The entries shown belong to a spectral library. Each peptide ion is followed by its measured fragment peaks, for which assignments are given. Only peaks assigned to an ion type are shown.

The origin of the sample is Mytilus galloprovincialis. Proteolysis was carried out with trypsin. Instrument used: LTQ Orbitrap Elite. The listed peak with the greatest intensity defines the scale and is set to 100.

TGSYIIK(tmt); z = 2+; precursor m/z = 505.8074
136.076|62.4 immonium Y,
145.061|2.2 internal GS,
159.077|36.9 b2,
218.114|5.4 a3,
223.108|27.9 internal SY-CO,
228.098|25.3 b3-H2O,
230.170|38.6 cleaved tag,
233.092|1.1 internal SY-H2O,
246.109|27.3 b3,
249.160|10.1 internal YI-CO,
251.103|6.5 internal SY,
277.155|1.9 internal YI,
290.114|5.5 internal GSY-H2O,
308.123|1.7 internal GSY,
359.250|1.3 y1-NH3,
376.276|79.2 y1,
391.161|5.0 b4-H2O,
489.360|100.0 y2,
602.443|39.2 y3,
765.509|5.4 y4,
852.535|1.1 y5
Match probability: 95%

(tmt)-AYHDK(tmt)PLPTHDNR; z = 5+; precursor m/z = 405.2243
110.071|100.0 immonium H,
136.076|14.0 immonium Y,
158.092|2.8 y1-NH3,
175.119|10.4 y1,
183.149|18.3 internal PL-CO,
211.144|3.7 internal PL,
230.170|90.3 cleaved tag,
239.114|2.5 internal TH,
253.093|10.2 internal HD,
272.136|7.3 y2-NH3,
273.212|15.4 a1,
289.162|43.2 y2,
301.207|44.0 b1,
321.651|2.1 y5(2+),
387.162|2.0 y3-NH3,
436.276|15.3 a2,
451.194|2.8 internal PTHD,
455.319|1.8 internal K(tmt)P,
464.271|57.7 b2,
473.292|29.2 internal DK(tmt),
524.220|2.6 y4-NH3,
541.248|25.5 y4,
568.401|2.8 internal K(tmt)PL,
573.333|22.3 a3,
601.330|20.9 b3,
642.295|12.2 y5,
683.430|2.1 internal DK(tmt)PL,
716.356|40.7 b4,
721.338|3.8 y6-H2O,
722.325|2.2 y6-NH3,
739.348|40.2 y6,
852.424|2.0 y7,
1045.619|10.1 a5,
1073.614|40.1 b5,
1170.664|7.4 b6
Match probability: 99%